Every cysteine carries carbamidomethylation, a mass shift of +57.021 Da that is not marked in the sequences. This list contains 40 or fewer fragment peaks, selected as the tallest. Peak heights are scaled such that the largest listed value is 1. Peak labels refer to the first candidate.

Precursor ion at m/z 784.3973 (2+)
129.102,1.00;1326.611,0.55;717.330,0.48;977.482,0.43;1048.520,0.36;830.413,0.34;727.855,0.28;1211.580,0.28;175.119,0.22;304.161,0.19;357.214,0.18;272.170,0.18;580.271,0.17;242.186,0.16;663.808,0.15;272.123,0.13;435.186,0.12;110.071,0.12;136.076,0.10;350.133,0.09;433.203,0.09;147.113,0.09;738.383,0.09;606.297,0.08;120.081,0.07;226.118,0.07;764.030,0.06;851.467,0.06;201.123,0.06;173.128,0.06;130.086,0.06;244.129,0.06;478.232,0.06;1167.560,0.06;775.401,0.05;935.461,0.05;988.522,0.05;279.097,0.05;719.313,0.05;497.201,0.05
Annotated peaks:
imm. H 110.071
imm. F 120.081
imm. Y 136.076
y1 175.119
b2 242.186
internal-KD 244.129
internal-DY 279.097
y2 304.161
internal-DYA 350.133
b3 357.214
y3 433.203
internal-KDYA 478.232
internal-DYAF 497.201
y4 580.271
y9^2+ 606.297
y10^2+ 663.808
y5 717.330
y11^2+ 727.855
b6 738.383
y6 830.413
b7 851.467
y7 977.482
b8 988.522
y8 1048.520
y9 1211.580
y10 1326.611
Match: IKDYAFIHFEER (secure, 99%)
Modified residues: none
Calculated mass: 1566.7831 Da
Error: -1.9 ppm
Explained intensity: 70%
Bonds covered: 11 of 11
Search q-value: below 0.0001
Neutral mass: 1566.780 Da
Order not fixed by the main ion series: none

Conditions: Organism(s): Nasonia vitripennis. Digestion was done with trypsin. What were the spectra measured on? Q Exactive HF.